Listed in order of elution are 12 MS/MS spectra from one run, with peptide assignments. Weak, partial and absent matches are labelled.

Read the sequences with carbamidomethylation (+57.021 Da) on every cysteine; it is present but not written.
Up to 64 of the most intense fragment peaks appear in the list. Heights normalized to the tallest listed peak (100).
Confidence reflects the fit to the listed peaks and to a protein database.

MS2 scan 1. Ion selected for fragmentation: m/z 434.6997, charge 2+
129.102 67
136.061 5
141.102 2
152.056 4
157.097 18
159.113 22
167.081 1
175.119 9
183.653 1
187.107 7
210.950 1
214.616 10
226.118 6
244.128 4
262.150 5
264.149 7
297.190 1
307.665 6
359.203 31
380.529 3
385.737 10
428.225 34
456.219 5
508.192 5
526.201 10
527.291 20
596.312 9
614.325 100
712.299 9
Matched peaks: [(175.119, "y1 +R"), (262.150, "y2 +S"), (359.203, "y3 +P"), (526.201, "y4 +S(ph)"), (712.299, "y6 +SV"), (157.097, "b2 +GV"), (244.128, "b3 +S"), (428.225, "y4-H3PO4"), (508.192, "y4-H2O"), (214.616, "y4-H3PO4^2"), (527.291, "y5-H3PO4"), (264.149, "y5-H3PO4^2"), (614.325, "y6-H3PO4"), (307.665, "y6-H3PO4^2"), (226.118, "b3-H2O"), (129.102, "a2"), (159.113, "VS-CO internal"), (187.107, "VS internal")]
Candidate peptides:
* GVSVS(ph)PSR [99%]
Precursor mass error: -0.3 ppm

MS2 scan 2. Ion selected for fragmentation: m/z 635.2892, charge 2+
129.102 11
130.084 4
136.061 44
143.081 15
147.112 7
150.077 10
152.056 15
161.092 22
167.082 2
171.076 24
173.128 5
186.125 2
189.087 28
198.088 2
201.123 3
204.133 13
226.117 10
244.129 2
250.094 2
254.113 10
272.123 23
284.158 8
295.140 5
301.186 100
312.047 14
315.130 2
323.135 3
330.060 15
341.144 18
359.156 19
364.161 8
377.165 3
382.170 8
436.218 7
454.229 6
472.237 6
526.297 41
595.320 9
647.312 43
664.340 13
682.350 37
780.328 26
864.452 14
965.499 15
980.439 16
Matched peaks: [(147.112, "y1 +K"), (204.133, "y2 +G"), (301.186, "y3 +P"), (526.297, "y5 +PQ"), (780.328, "y7 +SS(ph)"), (980.439, "y9 +SI"), (189.087, "b2 +ST"), (377.165, "b4 +TS"), (129.102, "y1-H2O"), (130.084, "y1-NH3"), (186.125, "y2-H2O"), (284.158, "y3-NH3"), (595.320, "y6-H3PO4"), (682.350, "y7-H3PO4"), (171.076, "b2-H2O"), (272.123, "b3-H2O"), (359.156, "b4-H2O"), (472.237, "b5-H2O"), (161.092, "a2"), (173.128, "SI-CO internal"), (201.123, "SI internal"), (226.117, "PQ internal")]
Candidate peptides:
* STTSISS(ph)PQPGK [95%]
Precursor mass error: -0.9 ppm

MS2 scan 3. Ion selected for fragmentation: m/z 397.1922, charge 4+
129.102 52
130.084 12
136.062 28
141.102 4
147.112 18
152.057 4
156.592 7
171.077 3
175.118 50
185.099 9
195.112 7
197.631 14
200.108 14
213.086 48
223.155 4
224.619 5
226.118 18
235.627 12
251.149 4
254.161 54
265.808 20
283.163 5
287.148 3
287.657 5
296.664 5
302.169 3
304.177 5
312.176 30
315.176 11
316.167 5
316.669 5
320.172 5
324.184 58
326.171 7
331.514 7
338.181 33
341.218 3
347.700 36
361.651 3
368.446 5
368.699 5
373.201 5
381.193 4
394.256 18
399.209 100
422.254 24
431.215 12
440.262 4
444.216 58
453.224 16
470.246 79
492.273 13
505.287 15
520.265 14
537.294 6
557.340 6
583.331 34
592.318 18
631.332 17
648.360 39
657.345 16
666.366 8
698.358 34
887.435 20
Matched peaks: [(175.118, "y1 +R"), (312.176, "y2 +H"), (156.592, "y2^2"), (399.209, "y3 +S"), (200.108, "y3^2"), (470.246, "y4 +A"), (235.627, "y4^2"), (583.331, "y5 +L"), (195.112, "y5^3"), (698.358, "y6 +D"), (265.808, "y7^3 +P"), (254.161, "b2 +PR"), (422.254, "b4 +PA"), (453.224, "y4-NH3"), (283.163, "y5-H2O^2"), (505.287, "b5-H2O"), (592.318, "b6-H3PO4"), (296.664, "b6-H3PO4^2"), (394.256, "a4"), (213.086, "PD internal"), (326.171, "PDL internal")]
Candidate peptides:
* PRPATS(ph)TPDLASHR [55%]
* PRPAT(ph)STPDLASHR [20%]
* PRPATST(ph)PDLASHR [20%]

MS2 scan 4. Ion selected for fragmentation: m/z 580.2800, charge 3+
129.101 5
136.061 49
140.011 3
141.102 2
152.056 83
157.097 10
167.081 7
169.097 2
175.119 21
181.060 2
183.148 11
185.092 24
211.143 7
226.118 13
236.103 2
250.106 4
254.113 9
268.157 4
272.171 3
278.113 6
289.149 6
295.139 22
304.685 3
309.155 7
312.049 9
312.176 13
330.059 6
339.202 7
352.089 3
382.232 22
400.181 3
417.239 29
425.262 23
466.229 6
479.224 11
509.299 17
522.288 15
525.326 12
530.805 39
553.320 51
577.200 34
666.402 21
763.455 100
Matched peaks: [(175.119, "y1 +R"), (312.176, "y2 +H"), (425.262, "y3 +I"), (553.320, "y4 +Q"), (666.402, "y5 +L"), (763.455, "y6 +P"), (382.232, "y6^2"), (185.092, "b2 +SP"), (352.089, "b3 +S(ph)"), (577.200, "b5 +PQ"), (167.081, "b2-H2O"), (254.113, "b3-H3PO4"), (479.224, "b5-H3PO4"), (157.097, "a2"), (183.148, "PL-CO internal"), (211.143, "PL internal"), (226.118, "PQ internal"), (339.202, "QPL internal"), (400.181, "QPSS internal")]
Candidate peptides:
* SPS(ph)PQPSSQPLQIHR [55%]
* S(ph)PSPQPSSQPLQIHR [45%]

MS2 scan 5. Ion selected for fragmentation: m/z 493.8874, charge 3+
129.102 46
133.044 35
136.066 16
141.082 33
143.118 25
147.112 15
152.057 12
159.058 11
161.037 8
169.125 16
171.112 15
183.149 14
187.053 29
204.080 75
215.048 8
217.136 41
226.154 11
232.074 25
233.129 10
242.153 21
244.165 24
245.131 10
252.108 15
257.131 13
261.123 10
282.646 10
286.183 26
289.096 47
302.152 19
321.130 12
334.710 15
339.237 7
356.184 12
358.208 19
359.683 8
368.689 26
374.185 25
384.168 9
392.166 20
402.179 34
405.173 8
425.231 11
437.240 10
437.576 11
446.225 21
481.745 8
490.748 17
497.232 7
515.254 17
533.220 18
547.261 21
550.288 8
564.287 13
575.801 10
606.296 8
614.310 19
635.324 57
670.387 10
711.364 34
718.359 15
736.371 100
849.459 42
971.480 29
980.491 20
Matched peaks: [(147.112, "y1 +K"), (244.165, "y2 +P"), (358.208, "y3 +N"), (232.074, "b2 +CA"), (289.096, "b3 +G"), (402.179, "b4 +I"), (533.220, "b5 +M"), (129.102, "y1-H2O"), (226.154, "y2-H2O"), (564.287, "y5-H3PO4"), (282.646, "y5-H3PO4^2"), (635.324, "y6-H3PO4"), (736.371, "y7-H3PO4"), (368.689, "y7-H3PO4^2"), (849.459, "y8-H3PO4"), (425.231, "y8-H3PO4^2"), (980.491, "y9-H3PO4"), (490.748, "y9-H3PO4^2"), (575.801, "y11-H3PO4^2"), (384.168, "b4-H2O"), (133.044, "a1"), (204.080, "a2"), (374.185, "a4"), (143.118, "GI-CO internal"), (171.112, "GI internal"), (217.136, "IM-CO internal"), (245.131, "IM internal"), (252.108, "HN internal"), (302.152, "GIM internal")]
Candidate peptides:
* CAGIMITAS(ph)HNPK [99%]
Precursor mass error: -0.5 ppm

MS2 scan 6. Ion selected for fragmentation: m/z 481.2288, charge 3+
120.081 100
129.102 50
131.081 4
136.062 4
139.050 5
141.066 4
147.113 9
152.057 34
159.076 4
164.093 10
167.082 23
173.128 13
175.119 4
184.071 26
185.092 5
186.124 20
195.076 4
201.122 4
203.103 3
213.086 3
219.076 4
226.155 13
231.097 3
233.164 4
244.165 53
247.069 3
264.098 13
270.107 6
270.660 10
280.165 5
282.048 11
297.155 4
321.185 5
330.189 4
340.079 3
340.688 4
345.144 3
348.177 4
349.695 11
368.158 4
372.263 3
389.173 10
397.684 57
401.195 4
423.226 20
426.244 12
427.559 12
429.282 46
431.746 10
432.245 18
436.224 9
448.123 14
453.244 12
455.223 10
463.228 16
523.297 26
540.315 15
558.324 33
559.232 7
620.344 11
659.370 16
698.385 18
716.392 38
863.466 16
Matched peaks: [(147.113, "y1 +K"), (244.165, "y2 +P"), (372.263, "y3 +K"), (429.282, "y4 +G"), (558.324, "y5 +E"), (659.370, "y6 +T"), (330.189, "y6^2"), (716.392, "y7 +G"), (863.466, "y8 +F"), (282.048, "b2 +NS(ph)"), (129.102, "y1-H2O"), (226.155, "y2-H2O"), (540.315, "y5-H2O"), (270.660, "y5-H2O^2"), (321.185, "y6-H2O^2"), (698.385, "y7-H2O"), (349.695, "y7-H2O^2"), (423.226, "y8-H2O^2"), (184.071, "b2-H3PO4"), (368.158, "b4-H3PO4"), (448.123, "b4-H2O"), (131.081, "GT-CO internal"), (141.066, "GT-H2O internal"), (159.076, "GT internal"), (167.082, "PS-H2O internal"), (173.128, "SL-CO internal"), (185.092, "PS internal"), (186.124, "GK internal"), (201.122, "SL internal"), (203.103, "TE-CO internal"), (213.086, "TE-H2O internal"), (231.097, "TE internal"), (120.081, "Imm-F")]
Candidate peptides:
* NS(ph)PSLFGTEGKPK [98%]
Precursor mass error: -0.3 ppm

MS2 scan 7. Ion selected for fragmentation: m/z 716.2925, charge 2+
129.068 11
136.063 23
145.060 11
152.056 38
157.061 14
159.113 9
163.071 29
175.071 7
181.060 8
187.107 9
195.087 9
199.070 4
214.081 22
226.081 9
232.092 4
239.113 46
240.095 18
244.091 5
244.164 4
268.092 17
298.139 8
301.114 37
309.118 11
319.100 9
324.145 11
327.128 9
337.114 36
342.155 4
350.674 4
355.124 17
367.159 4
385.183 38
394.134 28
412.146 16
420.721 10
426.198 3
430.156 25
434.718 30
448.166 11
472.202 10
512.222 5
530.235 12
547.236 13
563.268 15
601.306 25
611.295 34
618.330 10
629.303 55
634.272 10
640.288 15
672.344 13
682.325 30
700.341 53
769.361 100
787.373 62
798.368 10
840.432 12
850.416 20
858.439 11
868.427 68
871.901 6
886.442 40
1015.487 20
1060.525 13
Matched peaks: [(163.071, "y2 +SG"), (239.113, "b2 +HT"), (530.235, "b5 +FSG"), (629.303, "b6 +V"), (700.341, "b7 +A"), (350.674, "b7^2"), (787.373, "b8 +S"), (886.442, "b9 +V"), (1015.487, "b10 +E"), (145.060, "y2-H2O"), (232.092, "y3-H2O"), (448.166, "y5-H3PO4"), (547.236, "y6-H3PO4"), (634.272, "y7-H3PO4"), (512.222, "b5-H2O"), (611.295, "b6-H2O"), (682.325, "b7-H2O"), (769.361, "b8-H2O"), (385.183, "b8-H2O^2"), (868.427, "b9-H2O"), (434.718, "b9-H2O^2"), (601.306, "a6"), (672.344, "a7"), (157.061, "SS-H2O internal"), (159.113, "SV-CO internal"), (175.071, "SS internal"), (187.107, "SV internal")]
Candidate peptides:
* HTFSGVASVES(ph)SSG [55%]
* HTFSGVASVESS(ph)SG [40%]

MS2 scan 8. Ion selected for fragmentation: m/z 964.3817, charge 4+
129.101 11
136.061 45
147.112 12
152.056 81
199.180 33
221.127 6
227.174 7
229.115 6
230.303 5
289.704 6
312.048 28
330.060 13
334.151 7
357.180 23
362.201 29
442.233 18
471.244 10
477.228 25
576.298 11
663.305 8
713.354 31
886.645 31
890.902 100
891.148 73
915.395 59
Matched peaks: [(147.112, "y1 +K"), (362.201, "y3 +SQ"), (477.228, "y4 +D"), (576.298, "y5 +V"), (713.354, "y6 +H"), (357.180, "y6^2"), (442.233, "y8^2 +GI"), (227.174, "b2 +IL"), (471.244, "b4 +DE"), (129.101, "y1-H2O"), (663.305, "y12-H3PO4^2"), (199.180, "a2")]
Candidate peptides:
* ILDELDKDDS(ph)THESLS(ph)QESES(ph)EEDGIHVDSQK [5%]
* ILDELDKDDS(ph)THES(ph)LSQESES(ph)EEDGIHVDSQK [5%]
* ILDELDKDDSTHES(ph)LS(ph)QESES(ph)EEDGIHVDSQK [5%]
* ILDELDKDDSTHESLS(ph)QES(ph)ES(ph)EEDGIHVDSQK [5%]

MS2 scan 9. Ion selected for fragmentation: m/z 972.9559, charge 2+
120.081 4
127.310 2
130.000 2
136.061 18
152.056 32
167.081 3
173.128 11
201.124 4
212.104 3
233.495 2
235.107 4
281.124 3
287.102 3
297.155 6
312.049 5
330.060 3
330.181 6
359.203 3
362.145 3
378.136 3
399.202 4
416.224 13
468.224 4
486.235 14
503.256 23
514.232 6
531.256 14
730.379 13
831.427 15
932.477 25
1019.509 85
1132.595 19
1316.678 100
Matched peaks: [(359.203, "y3 +PSR"), (416.224, "y4 +G"), (503.256, "y5 +S"), (730.379, "y7 +NL"), (831.427, "y8 +T"), (932.477, "y9 +T"), (1019.509, "y10 +S"), (1132.595, "y11 +L"), (1316.678, "y13 +PS"), (235.107, "b2 +FS"), (399.202, "y4-NH3"), (330.181, "b3-H2O"), (531.256, "b5-H3PO4"), (173.128, "SL-CO internal"), (201.124, "SL internal"), (212.104, "NP internal"), (120.081, "Imm-F")]
Candidate peptides:
* FSLS(ph)NPSLSTTNLSGPSR [95%]
* FS(ph)LSNPSLSTTNLSGPSR [5%]
Precursor mass error: -0.9 ppm

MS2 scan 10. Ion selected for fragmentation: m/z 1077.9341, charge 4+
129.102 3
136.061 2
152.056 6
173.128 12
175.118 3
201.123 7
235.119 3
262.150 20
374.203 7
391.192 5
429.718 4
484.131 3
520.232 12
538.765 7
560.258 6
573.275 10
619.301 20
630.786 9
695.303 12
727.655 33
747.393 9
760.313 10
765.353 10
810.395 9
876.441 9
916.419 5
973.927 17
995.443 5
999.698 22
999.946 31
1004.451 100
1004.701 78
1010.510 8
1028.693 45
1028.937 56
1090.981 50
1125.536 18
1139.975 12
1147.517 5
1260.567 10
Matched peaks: [(175.118, "y1 +R"), (262.150, "y2 +S"), (391.192, "y3 +E"), (520.232, "y4 +E"), (619.301, "y5 +V"), (747.393, "y6 +K"), (374.203, "y6^2"), (876.441, "y7 +E"), (538.765, "y9^2 +AE"), (1139.975, "y19^2"), (760.313, "y19^3"), (201.123, "b2 +SL"), (560.258, "b5 +EET"), (810.395, "b7 +LH"), (1010.510, "b9 +TV"), (1125.536, "b10 +D"), (429.718, "y7-H2O^2"), (573.275, "y10-H3PO4^2"), (1260.567, "y11-H3PO4"), (630.786, "y11-H3PO4^2"), (695.303, "y12-H3PO4^2"), (916.419, "y16-H3PO4^2"), (973.927, "y17-H3PO4^2"), (1090.981, "y19-H3PO4^2"), (1147.517, "y20-H3PO4^2"), (173.128, "a2"), (235.119, "PH internal")]
Candidate peptides:
* SLEETLHTVDLS(ph)S(ph)DDDLPHDEEALEDS(ph)AEEKVEESR [95%]
Precursor mass error: -0.2 ppm

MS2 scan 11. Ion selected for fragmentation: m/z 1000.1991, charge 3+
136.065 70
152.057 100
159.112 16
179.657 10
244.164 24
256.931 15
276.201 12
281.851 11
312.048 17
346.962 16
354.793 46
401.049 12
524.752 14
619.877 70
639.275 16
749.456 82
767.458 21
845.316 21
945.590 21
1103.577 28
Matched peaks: [(244.164, "y2 +PK"), (749.456, "y7"), (945.590, "y9 +PV"), (619.877, "y12^2 +PPV"), (767.458, "y15^2 +PPT"), (1103.577, "b10")]
Candidate peptides:
* KQPAFPASYIPPS(ph)PPTPPVPVPPPTLPK with an M+1 precursor [50%]
* KQPAFPASY(ph)IPPSPPTPPVPVPPPTLPK with an M+1 precursor [5%]

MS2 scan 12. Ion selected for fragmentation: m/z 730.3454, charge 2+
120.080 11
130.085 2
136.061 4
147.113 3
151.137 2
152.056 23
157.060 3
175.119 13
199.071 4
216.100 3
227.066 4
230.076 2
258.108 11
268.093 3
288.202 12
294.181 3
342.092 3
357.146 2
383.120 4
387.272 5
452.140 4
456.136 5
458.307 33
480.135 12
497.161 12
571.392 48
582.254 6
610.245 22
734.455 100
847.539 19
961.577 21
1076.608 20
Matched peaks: [(175.119, "y1 +R"), (288.202, "y2 +L"), (387.272, "y3 +V"), (458.307, "y4 +A"), (571.392, "y5 +L"), (734.455, "y6 +Y"), (847.539, "y7 +L"), (961.577, "y8 +N"), (1076.608, "y9 +D"), (157.060, "b2-H3PO4"), (230.076, "DN internal")]
Candidate peptides:
* SS(ph)EDNLYLAVLR [60%]
* S(ph)SEDNLYLAVLR [35%]

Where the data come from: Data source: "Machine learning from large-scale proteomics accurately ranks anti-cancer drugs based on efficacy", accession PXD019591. Organism: Homo sapiens. Recorded for this sample: material: cancer cell line. The proteins had been digested by trypsin. Acquisition was done on Q Exactive Plus.